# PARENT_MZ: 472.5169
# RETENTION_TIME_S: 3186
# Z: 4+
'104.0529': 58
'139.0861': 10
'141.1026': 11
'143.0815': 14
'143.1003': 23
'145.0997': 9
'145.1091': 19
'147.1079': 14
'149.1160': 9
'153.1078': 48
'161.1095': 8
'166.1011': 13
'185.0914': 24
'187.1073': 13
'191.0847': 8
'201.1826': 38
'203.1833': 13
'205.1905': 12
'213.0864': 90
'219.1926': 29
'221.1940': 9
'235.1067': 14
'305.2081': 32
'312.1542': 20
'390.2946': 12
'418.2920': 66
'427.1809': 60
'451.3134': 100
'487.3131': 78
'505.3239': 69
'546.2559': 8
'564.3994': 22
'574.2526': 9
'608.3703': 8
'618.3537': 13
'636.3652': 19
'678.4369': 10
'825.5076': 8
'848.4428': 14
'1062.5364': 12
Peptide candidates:
#1 (+304.21)-ISMPDVDFNLK(+304.21) (99%)
Modifications: an iTRAQ 8-plex tag on the N-terminus and an iTRAQ 8-plex tag on K11 | Molecular formula: C71[13C]14H139N19[15N]2O24S | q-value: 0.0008 | Neutral mass: 1886.038 Da | Residues whose order the peaks leave open: P4-D5, V6-D7
Peak identities:
m/z 451.3134: y1
m/z 213.0864: int PD
m/z 487.3131: b2-H2O
m/z 505.3239: b2
m/z 418.2920: b1
m/z 427.1809: int PDVD
m/z 104.0529: immonium M
m/z 305.2081: tag ion
m/z 185.0914: int PD-CO
m/z 564.3994: y2
m/z 312.1542: int PDV
m/z 636.3652: b3
m/z 848.4428: b5
m/z 618.3537: b3-H2O
m/z 390.2946: a1
m/z 1062.5364: b7
m/z 678.4369: y3
m/z 825.5076: y4
m/z 608.3703: a3

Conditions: The protease used was trypsin. The instrument used was Q Exactive.